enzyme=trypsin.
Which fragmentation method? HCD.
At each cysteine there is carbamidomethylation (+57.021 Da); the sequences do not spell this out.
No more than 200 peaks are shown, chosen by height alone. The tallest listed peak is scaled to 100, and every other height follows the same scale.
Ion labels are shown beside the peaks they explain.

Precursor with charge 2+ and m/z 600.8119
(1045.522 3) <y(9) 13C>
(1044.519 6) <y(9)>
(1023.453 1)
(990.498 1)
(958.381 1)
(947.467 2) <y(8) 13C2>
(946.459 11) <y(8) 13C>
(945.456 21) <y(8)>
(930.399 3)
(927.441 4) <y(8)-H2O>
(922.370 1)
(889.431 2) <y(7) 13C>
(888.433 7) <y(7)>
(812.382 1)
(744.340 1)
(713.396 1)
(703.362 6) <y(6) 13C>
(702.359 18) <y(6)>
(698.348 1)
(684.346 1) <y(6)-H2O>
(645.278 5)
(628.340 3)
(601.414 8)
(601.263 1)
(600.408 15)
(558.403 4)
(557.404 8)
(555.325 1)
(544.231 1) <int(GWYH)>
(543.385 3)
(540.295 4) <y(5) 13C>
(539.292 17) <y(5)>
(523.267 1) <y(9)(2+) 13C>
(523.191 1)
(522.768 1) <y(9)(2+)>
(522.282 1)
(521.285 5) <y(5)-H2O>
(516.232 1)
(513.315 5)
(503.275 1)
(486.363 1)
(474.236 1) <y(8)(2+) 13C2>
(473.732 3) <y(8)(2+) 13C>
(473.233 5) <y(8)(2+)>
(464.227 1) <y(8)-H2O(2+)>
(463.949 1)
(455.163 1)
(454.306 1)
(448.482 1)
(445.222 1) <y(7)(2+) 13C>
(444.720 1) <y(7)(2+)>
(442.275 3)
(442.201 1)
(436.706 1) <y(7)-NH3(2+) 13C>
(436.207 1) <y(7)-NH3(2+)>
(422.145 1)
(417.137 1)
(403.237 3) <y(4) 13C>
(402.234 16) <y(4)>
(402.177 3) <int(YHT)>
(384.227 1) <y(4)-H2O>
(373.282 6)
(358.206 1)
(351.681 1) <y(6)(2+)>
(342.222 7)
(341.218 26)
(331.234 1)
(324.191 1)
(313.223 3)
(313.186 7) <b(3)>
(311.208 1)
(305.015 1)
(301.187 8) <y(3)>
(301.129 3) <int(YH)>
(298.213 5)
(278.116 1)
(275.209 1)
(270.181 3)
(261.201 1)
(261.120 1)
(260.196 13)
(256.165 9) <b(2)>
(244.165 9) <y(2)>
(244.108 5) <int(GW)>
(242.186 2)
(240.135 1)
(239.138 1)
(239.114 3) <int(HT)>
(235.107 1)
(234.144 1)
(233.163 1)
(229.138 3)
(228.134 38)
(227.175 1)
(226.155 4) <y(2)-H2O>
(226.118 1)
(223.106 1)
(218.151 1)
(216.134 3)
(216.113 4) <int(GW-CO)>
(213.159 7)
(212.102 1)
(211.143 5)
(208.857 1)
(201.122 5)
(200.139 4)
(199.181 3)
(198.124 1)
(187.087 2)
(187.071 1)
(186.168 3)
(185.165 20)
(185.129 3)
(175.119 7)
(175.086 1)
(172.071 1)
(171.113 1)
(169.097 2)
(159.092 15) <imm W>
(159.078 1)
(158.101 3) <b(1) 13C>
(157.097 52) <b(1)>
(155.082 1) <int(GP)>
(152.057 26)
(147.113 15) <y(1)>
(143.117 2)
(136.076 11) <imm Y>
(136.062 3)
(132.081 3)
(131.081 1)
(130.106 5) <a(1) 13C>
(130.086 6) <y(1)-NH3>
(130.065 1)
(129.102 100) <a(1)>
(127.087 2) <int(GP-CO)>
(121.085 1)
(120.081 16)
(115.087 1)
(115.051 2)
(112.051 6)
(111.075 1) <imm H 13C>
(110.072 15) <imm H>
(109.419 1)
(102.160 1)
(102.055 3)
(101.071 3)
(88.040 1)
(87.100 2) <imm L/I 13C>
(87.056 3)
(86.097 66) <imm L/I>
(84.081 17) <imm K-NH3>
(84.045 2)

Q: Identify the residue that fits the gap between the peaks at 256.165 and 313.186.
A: The residue mass of glycine (G) is 57.021, which matches the gap of 57.021.

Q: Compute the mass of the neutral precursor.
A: First m/z − 1.00728, then × 2: 1199.609 Da.

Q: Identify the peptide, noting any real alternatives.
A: (carb)-IVGWYHTGPK
How sure: very strong

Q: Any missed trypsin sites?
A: None were missed.

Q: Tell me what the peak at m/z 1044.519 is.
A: The annotation at m/z 1044.519 is y(9), which stands for the last 9 residues (VGWYHTGPK), charge 1+.